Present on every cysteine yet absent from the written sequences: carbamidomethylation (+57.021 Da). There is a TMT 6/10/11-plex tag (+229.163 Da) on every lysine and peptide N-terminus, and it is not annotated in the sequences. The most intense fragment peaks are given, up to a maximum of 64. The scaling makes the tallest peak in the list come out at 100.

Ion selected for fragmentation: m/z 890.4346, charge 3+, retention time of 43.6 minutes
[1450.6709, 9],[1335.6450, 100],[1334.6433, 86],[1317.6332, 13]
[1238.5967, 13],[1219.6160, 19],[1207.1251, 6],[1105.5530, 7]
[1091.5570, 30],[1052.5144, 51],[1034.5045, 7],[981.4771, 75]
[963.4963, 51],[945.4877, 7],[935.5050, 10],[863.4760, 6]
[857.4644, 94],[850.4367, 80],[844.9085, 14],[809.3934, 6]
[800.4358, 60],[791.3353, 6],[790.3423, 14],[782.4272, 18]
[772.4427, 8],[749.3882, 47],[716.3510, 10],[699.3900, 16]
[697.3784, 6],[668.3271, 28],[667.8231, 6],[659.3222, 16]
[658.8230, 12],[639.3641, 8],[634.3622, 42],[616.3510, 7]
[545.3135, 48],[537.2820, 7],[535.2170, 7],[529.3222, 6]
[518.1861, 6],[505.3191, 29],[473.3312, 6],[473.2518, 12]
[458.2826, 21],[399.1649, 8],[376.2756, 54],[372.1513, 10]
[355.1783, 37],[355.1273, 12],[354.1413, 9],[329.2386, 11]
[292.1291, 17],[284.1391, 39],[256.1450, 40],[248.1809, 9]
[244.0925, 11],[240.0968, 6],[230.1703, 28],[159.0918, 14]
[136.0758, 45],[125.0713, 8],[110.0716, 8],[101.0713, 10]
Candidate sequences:
  VESPGTYQQDPWAMTDEEK 0.99
Backbone bonds with an ion: 17 of 18
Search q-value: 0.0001
Source protein: AH receptor-interacting protein (Aip, Q5FWY5)
Residues: 157-175
Taxon: Rattus norvegicus
Order not fixed by the main ion series: P4-G5
Peak annotations:
  101.07 Q immonium
  136.08 Y immonium
  159.09 W immonium
  230.17 cleaved tag
  244.09 internal-QD
  256.15 internal-PW-CO
  284.14 internal-PW
  292.13 internal-YQ
  329.24 b(1)
  355.18 internal-PWA
  372.15 internal-QQD
  376.28 y(1)
  399.16 internal-DPW
  458.28 b(2)
  505.32 y(2)
  535.22 internal-YQQD
  545.31 b(3)
  616.35 y(3)-H2O
  634.36 y(3)
  659.32 y(9)-H2O 2+
  668.33 y(9) 2+
  699.39 b(5)
  749.39 y(4)
  772.44 a(6)
  782.43 b(6)-H2O
  800.44 b(6)
  850.44 y(5)
  935.51 a(7)
  945.49 b(7)-H2O
  963.50 b(7)
  981.48 y(6)
  1034.50 y(7)-H2O
  1052.51 y(7)
  1091.56 b(8)
  1219.62 b(9)
  1238.60 y(8)
  1334.64 b(10)
  1335.65 y(9)
  1450.67 y(10)

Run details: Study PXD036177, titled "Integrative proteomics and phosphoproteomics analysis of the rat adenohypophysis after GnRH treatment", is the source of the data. The sample is from Rattus norvegicus. Sample conditions: material: adenohypophysis; multiplexed conditions: negative control and GnRH (gonadorelin) treated. Proteins were subjected to digestion with trypsin. Mass spectrometer Q Exactive HF, fragmentation HCD.